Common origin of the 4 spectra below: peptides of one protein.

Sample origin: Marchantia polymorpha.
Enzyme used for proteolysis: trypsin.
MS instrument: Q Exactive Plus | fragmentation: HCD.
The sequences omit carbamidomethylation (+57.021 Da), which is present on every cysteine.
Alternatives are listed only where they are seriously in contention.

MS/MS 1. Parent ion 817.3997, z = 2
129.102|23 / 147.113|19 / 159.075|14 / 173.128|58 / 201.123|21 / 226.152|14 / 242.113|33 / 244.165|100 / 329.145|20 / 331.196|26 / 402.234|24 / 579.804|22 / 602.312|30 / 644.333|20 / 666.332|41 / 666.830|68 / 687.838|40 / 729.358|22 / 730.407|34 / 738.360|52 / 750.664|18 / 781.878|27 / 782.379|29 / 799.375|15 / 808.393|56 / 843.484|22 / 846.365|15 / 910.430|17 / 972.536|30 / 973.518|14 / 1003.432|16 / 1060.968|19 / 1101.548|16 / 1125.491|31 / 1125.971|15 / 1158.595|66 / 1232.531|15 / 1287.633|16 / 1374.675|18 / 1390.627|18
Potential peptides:
  ASTSEGEEIKAEASPK 0.99
Fragment ions: 147.113 y1; 244.165 y2; 331.196 y3; 402.234 y4; 602.312 y6; 730.407 y7; 843.484 y8; 972.536 y9; 1158.595 y11; 579.804 y11^2+; 1287.633 y12; 1374.675 y13; 687.838 y13^2+; 738.360 y14^2+; 781.878 y15^2+; 159.075 b2; 1390.627 b14; 129.102 y1-H2O; 226.152 y2-H2O; 729.358 y14-H2O^2+; 242.113 b3-H2O; 329.145 b4-H2O; 808.393 precursor-H2O^2+; 782.379 y15^2+ M+1

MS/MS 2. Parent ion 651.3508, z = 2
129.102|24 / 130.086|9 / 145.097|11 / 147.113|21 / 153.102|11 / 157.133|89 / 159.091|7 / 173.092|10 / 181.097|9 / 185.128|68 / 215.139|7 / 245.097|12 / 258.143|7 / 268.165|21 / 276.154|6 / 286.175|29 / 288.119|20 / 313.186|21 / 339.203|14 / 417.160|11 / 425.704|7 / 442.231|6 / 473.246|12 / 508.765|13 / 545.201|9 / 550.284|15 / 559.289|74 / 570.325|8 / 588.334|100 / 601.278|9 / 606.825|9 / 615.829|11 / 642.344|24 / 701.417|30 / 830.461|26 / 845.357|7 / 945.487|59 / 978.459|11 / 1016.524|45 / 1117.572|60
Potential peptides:
  ALTADELPSKEK 0.99
Fragment ions: 147.113 y1; 276.154 y2; 588.334 y5; 701.417 y6; 830.461 y7; 945.487 y8; 473.246 y8^2+; 1016.524 y9; 508.765 y9^2+; 1117.572 y10; 559.289 y10^2+; 615.829 y11^2+; 185.128 b2; 286.175 b3; 601.278 b6; 129.102 y1-H2O; 130.086 y1-NH3; 258.143 y2-H2O; 570.325 y5-H2O; 550.284 y10-H2O^2+; 606.825 y11-H2O^2+; 268.165 b3-H2O; 339.203 b4-H2O; 157.133 a2; 642.344 precursor-H2O^2+; 145.097 internal TA-CO; 173.092 internal TA; 215.139 internal LT; 288.119 internal TAD; 313.186 internal PSK; 417.160 internal TADE; 442.231 internal PSKE

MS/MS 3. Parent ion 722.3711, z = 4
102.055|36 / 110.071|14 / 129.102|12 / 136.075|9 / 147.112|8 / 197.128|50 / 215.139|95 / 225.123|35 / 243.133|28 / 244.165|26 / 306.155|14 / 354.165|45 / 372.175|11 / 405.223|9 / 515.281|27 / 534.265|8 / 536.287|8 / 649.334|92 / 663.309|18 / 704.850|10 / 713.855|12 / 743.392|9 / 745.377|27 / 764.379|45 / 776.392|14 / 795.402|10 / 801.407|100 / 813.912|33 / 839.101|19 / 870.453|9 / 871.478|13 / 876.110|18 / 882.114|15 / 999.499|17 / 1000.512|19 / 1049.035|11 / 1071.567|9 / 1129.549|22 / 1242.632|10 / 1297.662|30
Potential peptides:
  EIELPAHVEEIVTEPEAEKEVPSSPK 0.99
Fragment ions: 147.112 y1; 244.165 y2; 515.281 y5; 743.392 y7; 871.478 y8; 1071.567 y10; 536.287 y10^2+; 1297.662 y12; 649.334 y12^2+; 713.855 y13^2+; 764.379 y14^2+; 813.912 y15^2+; 870.453 y16^2+; 999.499 y18^2+; 1049.035 y19^2+; 745.377 y20^3+; 801.407 y22^3+; 839.101 y23^3+; 882.114 y24^3+; 243.133 b2; 372.175 b3; 795.402 b14^2+; 129.102 y1-H2O; 704.850 y13-H2O^2+; 225.123 b2-H2O; 354.165 b3-H2O; 1129.549 b10-H2O; 1242.632 b11-H2O; 102.055 a1; 215.139 a2; 197.128 internal VP; 306.155 internal PAH; 405.223 internal PAHV; 534.265 internal PAHVE; 663.309 internal PAHVEE; 110.071 imm. H

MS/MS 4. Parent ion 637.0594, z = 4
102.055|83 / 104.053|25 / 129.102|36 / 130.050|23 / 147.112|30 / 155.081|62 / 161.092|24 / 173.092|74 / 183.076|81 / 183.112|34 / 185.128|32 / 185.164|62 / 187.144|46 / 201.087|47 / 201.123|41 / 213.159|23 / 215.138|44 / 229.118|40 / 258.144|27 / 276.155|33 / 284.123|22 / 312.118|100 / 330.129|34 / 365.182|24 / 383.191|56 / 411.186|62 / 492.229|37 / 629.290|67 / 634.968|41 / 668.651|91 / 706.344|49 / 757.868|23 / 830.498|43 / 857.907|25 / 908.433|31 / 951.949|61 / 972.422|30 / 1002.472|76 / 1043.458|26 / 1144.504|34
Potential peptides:
  EAEVITSTAEKELTADEVHSEEK 0.99
Fragment ions: 147.112 y1; 276.155 y2; 492.229 y4; 629.290 y5; 972.422 y8; 1043.458 y9; 1144.504 y10; 757.868 y13^2+; 857.907 y15^2+; 908.433 y16^2+; 951.949 y17^2+; 634.968 y17^3+; 1002.472 y18^2+; 668.651 y18^3+; 706.344 y19^3+; 201.087 b2; 330.129 b3; 129.102 y1-H2O; 258.144 y2-H2O; 183.076 b2-H2O; 312.118 b3-H2O; 411.186 b4-H2O; 102.055 a1; 173.092 a2; 185.164 internal VI-CO; 187.144 internal IT-CO; 201.123 internal EV-CO; 213.159 internal VI; 215.138 internal IT; 229.118 internal EV

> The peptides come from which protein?
Uncharacterized protein (MARPO_0081s0068, A0A2R6WKH0).